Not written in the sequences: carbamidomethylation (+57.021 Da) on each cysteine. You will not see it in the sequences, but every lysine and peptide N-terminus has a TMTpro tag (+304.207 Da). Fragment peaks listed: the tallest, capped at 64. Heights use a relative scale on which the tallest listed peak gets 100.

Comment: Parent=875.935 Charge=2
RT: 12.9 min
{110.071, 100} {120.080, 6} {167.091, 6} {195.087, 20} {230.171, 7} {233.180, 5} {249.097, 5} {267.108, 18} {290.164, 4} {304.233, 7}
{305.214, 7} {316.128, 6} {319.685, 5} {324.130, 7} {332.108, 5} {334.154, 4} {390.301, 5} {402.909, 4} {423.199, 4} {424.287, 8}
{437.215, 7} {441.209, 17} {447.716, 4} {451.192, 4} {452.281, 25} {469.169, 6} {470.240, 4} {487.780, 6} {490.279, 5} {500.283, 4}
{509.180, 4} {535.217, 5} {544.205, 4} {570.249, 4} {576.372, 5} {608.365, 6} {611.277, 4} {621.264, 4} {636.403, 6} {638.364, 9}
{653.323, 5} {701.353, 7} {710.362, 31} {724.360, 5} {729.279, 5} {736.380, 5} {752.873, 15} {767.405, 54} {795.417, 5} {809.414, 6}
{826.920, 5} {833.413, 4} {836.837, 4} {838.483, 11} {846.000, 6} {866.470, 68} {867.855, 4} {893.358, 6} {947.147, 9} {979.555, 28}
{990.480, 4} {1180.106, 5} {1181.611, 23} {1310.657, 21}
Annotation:
441.209 → y4
570.249 → y5
452.281 → b1
638.364 → b2
767.405 → b3
866.470 → b4
979.555 → b5
1181.611 → b7
1310.657 → b8
724.360 → b9^2
752.873 → b10^2
809.414 → b11^2
423.199 → y4-H2O
424.287 → a1
167.091 → int HG-CO
195.087 → int HG
249.097 → int EH-H2O
267.108 → int EH
316.128 → int WE
324.130 → int EHG
332.108 → int SDE
437.215 → int EHGI
469.169 → int SDEH
110.071 → Imm-H
120.080 → Imm-F
305.214 → tag ion
Leading candidate: FWEVISDEHGID
Estimated confidence: 0.99
Elemental formula: C74[13C]7H116N16[15N]2O25 | Share of listed intensity explained: 68% | Measured neutral mass: 1749.855 Da

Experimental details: Biological source: Homo sapiens. Sample details: run type: fraction series; material: spinal cord tissue; extract: high-pH reversed-phase peptide fraction; fraction: 62. The protease here was trypsin. The peptide ions were fragmented by HCD; the mass spectrometer was Orbitrap Astral.